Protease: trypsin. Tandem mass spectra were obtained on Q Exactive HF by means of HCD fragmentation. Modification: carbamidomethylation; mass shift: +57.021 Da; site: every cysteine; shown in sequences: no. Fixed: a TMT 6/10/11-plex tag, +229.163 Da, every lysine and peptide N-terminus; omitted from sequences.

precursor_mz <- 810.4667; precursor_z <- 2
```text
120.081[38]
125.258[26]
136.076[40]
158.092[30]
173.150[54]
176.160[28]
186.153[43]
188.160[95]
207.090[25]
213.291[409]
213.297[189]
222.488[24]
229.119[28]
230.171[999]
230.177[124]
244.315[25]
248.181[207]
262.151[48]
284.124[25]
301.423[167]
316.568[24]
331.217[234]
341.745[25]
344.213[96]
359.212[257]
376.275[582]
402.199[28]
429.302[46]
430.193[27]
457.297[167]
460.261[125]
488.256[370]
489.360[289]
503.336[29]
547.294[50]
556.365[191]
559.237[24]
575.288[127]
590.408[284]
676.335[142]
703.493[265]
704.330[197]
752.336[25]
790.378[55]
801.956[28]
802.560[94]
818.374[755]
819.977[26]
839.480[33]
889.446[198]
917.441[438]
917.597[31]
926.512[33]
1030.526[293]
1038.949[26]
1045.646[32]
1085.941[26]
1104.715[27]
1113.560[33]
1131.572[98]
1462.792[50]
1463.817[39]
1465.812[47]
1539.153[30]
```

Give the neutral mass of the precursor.
The expression (m/z − 1.00728) × 2 evaluates to 1618.919 Da.

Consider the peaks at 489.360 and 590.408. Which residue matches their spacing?
The separation is 101.048, consistent with threonine (T) at residue mass 101.048.

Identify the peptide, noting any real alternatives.
EESENVLTLK, probability 0.99

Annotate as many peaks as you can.
230.171 → whole tag
331.217 → a1
359.212 → b1
376.275 → y1
430.193 → internal-SENV
460.261 → a2
488.256 → b2
489.360 → y2
547.294 → a3
575.288 → b3
590.408 → y3
676.335 → a4
703.493 → y4
704.330 → b4
790.378 → a5
801.956 → precursor-NH3 2+
802.560 → y5
818.374 → b5
889.446 → a6
917.441 → b6
1030.526 → b7
1045.646 → y7
1113.560 → b8-H2O
1131.572 → b8